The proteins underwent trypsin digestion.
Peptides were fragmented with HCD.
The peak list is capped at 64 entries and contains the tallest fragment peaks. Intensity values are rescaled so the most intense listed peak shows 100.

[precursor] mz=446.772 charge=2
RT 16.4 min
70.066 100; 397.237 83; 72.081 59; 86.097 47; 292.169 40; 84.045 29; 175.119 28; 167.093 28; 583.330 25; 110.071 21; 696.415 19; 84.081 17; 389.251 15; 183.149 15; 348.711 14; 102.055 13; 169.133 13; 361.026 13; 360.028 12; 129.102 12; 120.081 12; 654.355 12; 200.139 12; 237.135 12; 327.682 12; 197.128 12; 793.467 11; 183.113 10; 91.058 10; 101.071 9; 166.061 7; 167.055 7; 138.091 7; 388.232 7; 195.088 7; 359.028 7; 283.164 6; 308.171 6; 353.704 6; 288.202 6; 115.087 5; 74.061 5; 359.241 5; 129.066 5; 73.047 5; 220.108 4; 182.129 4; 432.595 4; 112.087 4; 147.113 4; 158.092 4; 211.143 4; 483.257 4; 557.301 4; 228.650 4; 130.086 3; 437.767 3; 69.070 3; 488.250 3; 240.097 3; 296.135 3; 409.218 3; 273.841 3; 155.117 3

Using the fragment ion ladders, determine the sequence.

The precursor has m/z 446.772 and charge 2+, which gives a neutral mass of 891.529 Da.

y ions in order from the C-terminus, measured from water plus a proton (19.018):
y1 175.119: +156.101 = R
y2 288.202: +113.083 = L/I
y3 389.251: +101.049 = T
y4 583.330: +194.079 = H(+57.02)
y5 696.415: +113.085 = L/I
y6 793.467: +97.052 = P
Between the last y ion and the whole peptide (MH+): 99.07 = V

The peptide assignment is VPLH[Carbamidomethyl]TLR, for which the calculated mass is 891.529 Da. Note that the steps do not separate L from I.

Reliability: high
Peak assignments:
70.066,immonium P
72.081,immonium V
74.061,immonium T
86.097,immonium L/I
110.071,immonium H
112.087,immonium R-NH3
158.092,y1-NH3
169.133,a2
175.119,y1
183.149,internal PL-CO
197.128,b2
211.143,internal PL
283.164,y4-H2O²⁺
288.202,y2
292.169,y4²⁺
296.135,internal H[Carbamidomethyl]T
308.171,internal LH[Carbamidomethyl]
348.711,y5²⁺
388.232,y6-H2O²⁺
389.251,y3
397.237,y6²⁺
409.218,internal LH[Carbamidomethyl]T
437.767,prec-H2O²⁺
583.330,y4
696.415,y5
793.467,y6